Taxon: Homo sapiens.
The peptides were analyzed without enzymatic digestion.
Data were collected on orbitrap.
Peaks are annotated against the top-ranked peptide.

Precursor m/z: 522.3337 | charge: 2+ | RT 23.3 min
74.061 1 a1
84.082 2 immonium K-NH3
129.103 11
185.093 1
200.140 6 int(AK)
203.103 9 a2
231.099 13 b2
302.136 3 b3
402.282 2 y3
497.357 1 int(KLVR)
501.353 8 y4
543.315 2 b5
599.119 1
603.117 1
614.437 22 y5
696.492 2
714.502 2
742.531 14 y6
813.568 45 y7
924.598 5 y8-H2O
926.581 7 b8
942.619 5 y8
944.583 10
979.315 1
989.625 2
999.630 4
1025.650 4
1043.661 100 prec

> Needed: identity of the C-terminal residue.
Valine, V.

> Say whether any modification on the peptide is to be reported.
No, nothing to report.

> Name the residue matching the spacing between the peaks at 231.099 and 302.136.
Measured gap 71.037 versus residue mass 71.037: a match to alanine (A).

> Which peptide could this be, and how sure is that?
TEAKLVRKV
Posterior probability: 99%